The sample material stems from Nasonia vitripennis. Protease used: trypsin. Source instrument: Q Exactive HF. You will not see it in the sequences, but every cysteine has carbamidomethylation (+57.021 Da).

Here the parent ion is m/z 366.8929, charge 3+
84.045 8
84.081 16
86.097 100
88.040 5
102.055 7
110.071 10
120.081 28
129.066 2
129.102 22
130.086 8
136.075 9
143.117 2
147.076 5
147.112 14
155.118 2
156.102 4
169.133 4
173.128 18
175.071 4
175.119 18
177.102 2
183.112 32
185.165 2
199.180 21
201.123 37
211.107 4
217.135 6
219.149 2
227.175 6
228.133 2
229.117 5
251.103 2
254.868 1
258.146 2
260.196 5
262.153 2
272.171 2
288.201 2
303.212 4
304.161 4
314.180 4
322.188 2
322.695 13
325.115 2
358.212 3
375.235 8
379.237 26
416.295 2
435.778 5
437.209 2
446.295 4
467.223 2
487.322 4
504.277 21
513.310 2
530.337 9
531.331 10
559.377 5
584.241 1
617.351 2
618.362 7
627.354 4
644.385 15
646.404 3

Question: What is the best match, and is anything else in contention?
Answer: EVLLNNIKR (almost certain, 99%)

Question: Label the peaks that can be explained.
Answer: y1 175.119 | y2 303.212 | y3 416.295 | y4 530.337 | y5 644.385 | y5²⁺ 322.695 | y6²⁺ 379.237 | y7²⁺ 435.778 | b2 229.117 | y4-NH3 513.310 | y5-NH3 627.354 | y5-NH3²⁺ 314.180 | b2-H2O 211.107 | a1 102.055 | a2 201.123 | internal-LL-CO 199.180 | internal-LL 227.175 | internal-LN 228.133 | immonium E-H2O 84.045 | immonium K-NH3 84.081 | immonium L/I 86.097

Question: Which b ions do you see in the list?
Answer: b2.

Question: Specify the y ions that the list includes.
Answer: y1, y2, y3, y4, y5, y6 and y7.